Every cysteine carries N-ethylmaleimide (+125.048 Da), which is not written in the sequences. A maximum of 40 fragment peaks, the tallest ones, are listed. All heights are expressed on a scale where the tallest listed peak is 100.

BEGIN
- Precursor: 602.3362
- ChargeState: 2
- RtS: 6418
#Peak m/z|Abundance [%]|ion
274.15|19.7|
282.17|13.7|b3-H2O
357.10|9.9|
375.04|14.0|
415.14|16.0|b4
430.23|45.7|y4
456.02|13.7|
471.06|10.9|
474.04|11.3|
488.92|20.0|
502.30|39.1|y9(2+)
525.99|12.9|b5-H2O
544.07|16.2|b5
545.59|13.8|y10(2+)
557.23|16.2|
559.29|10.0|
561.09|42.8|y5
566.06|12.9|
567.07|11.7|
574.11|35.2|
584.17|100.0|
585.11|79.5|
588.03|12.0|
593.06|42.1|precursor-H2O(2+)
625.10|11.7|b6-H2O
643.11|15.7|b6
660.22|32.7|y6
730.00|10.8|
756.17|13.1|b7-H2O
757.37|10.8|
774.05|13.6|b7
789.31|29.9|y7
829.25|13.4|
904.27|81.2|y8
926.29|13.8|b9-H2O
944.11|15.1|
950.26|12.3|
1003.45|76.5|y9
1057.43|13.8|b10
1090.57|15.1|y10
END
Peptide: LSVDEVMGLIK
Probability: 99%
PTMs: none; Elemental formula: C53H94N12O17S; Calculated mass: 1202.6581 Da; Error: -0.2 ppm; Share of listed intensity explained: 56%; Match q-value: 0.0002; Residues whose order the peaks leave open: G8-I10

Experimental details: Proteolysis: trypsin. MS/MS on Orbitrap Fusion Lumos, fragmentation by CID. MS2 resolution: low (0.5 m/z tolerance).